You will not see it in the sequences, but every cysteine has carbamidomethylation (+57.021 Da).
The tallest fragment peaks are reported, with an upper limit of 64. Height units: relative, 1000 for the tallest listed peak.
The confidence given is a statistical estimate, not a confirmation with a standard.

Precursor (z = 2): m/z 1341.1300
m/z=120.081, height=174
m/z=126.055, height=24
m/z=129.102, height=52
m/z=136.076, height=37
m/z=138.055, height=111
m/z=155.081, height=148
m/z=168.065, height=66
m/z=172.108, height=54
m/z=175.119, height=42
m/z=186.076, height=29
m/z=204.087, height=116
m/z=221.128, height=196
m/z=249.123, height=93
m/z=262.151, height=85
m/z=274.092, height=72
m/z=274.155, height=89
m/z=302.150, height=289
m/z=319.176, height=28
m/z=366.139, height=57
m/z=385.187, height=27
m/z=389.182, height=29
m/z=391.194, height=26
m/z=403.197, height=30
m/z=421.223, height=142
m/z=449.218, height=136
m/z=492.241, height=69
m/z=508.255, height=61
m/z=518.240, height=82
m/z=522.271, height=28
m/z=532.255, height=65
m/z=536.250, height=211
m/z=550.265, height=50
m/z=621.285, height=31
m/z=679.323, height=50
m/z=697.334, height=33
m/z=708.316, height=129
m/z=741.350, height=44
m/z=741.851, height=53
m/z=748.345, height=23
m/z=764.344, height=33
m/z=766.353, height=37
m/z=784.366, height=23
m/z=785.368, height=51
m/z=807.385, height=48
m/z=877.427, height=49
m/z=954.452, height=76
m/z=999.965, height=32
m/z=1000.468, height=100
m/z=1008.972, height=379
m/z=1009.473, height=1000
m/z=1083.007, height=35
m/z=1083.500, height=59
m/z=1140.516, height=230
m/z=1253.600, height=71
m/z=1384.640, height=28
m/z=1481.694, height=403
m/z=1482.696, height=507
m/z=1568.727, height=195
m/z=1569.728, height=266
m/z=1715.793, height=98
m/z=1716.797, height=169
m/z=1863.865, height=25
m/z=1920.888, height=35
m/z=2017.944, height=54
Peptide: [Carbamyl]-STGKTFPGFFSPMLGEFVSETESR - strong, 95%
Modifications: carbamylation on the N-terminus; Monoisotopic mass: 2680.2479 Da; Mass error: -0.9 ppm; Backbone bonds with an ion: 16 of 23; Protein match: Fibrinogen alpha chain (FGA, P02671); Measured neutral mass: 2680.245 Da; Order not shown by the fragments: S1-F6, P7-F9
Peak identities: y(13) 13C at 1482.696; y(13) at 1481.694; y(18)^2 at 1008.972; FPG internal at 302.150; y(14) 13C at 1569.728; y(10) at 1140.516; PGFFS internal at 536.250; y(14) at 1568.727; F immonium at 120.081; y(15) 13C at 1716.797; FPGF internal at 449.218; y(6) at 708.316; y(18)-17^2 at 1000.468; y(15) at 1715.793; y(2) at 262.151; y(8) at 954.452; y(11) at 1253.600; y(4) at 492.241; y(9) at 1083.500; y(13)^2 13C at 741.851; y(7) at 807.385; y(13)^2 at 741.350; y(1) at 175.119; y(18)-18^2 at 999.965; y(5) at 621.285; TFPG internal at 403.197; y(12) at 1384.640; y(3) at 391.194

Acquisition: Sample species: Homo sapiens. Recorded for this sample: material: blood plasma; clinical group: obesity; extract: undepleted plasma digest. Fragmented using HCD.